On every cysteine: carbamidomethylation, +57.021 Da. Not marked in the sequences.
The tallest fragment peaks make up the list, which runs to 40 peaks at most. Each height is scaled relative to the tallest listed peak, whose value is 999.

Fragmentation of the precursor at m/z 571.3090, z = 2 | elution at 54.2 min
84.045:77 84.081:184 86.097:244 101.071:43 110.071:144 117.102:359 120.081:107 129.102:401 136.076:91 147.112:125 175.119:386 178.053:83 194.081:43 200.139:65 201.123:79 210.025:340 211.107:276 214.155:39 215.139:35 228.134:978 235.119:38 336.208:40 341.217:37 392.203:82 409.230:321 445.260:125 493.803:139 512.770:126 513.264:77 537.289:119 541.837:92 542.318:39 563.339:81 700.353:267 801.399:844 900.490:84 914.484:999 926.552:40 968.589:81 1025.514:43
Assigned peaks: y1 +R at 175.119, y3 +PH at 409.230, y4 +Q at 537.289, y5 +Y at 700.353, y6 +T at 801.399, y7 +I at 914.484, b2 +VQ at 228.134, b3 +I at 341.217, y3-NH3 at 392.203, y8-NH3 at 1025.514, y8-H2O++ at 512.770, y8-NH3++ at 513.264, b2-NH3 at 211.107, a2 at 200.139, internal IT at 215.139, internal PH at 235.119, immonium Q-NH3 at 84.045, immonium L/I at 86.097, immonium Q at 101.071, immonium H at 110.071, immonium Y at 136.076
Top hit: VQITYQPHR 0.99
Precursor error: -0.5 ppm | Cleavages seen: 6 of 8 | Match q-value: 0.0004 | Measured neutral mass: 1140.603 Da | Residues the ladder does not order: V1-Q2, P7-H8

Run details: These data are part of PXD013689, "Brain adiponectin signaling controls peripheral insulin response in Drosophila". Taxonomy: Drosophila melanogaster. Co-immunoprecipitation mass spectrometry was used to find endogenous interactors of the Drosophila adiponectin receptor (AdipoR). Myc-tagged AdipoR was pulled down with anti-Myc beads from larvae that express it ubiquitously. Wild-type larvae and larvae expressing an unrelated Myc-tagged seven-pass membrane protein (Smo-myc) served as negative controls, and co-expression with human adiponectin served as a positive control, each in triplicate. Experimental condition: material: whole larvae lysate; extract: anti-Myc immunoprecipitation. Enzymatic digestion was performed using trypsin. The measurements were made on Q Exactive.